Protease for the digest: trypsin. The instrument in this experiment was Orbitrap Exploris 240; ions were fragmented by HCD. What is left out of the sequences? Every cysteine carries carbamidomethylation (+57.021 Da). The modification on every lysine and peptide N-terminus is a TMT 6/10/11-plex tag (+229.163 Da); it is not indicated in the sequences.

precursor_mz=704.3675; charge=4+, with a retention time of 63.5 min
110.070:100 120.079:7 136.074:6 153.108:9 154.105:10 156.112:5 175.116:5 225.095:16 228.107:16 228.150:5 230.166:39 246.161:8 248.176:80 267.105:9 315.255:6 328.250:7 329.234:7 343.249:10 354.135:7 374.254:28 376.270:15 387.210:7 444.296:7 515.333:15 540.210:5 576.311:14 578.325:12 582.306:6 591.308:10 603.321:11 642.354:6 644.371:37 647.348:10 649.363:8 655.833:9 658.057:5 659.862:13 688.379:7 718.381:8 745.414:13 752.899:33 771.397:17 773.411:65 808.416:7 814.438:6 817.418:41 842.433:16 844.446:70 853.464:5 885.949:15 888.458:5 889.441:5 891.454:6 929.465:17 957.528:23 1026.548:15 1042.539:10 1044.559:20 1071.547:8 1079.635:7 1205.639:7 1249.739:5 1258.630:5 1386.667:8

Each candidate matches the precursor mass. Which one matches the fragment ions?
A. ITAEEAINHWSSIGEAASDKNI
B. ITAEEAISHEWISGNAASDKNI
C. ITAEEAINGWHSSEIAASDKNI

ITAEEAISHEWISGNAASDKNI, candidate B. Count of matched b and y ions: 8 for A, 16 for B and 8 for C.

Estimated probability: 0.90
Assigned peaks:
110.070: Imm-H
225.095: int SH
230.166: cleaved tag
267.105: int HE
315.255: a1
343.249: b1
354.135: int SHE
444.296: b2
515.333: b3
540.210: int SHEW
582.306: b9-H2O 2+
591.308: b9 2+
603.321: y10 2+
644.371: b4
655.833: b10 2+
659.862: y11 2+
745.414: a5
752.899: y12 2+
773.411: b5
808.416: y13-H2O 2+
817.418: y13 2+
844.446: b6
885.949: y14 2+
929.465: y15 2+
957.528: b7
1026.548: b8-H2O
1044.559: b8
1205.639: y10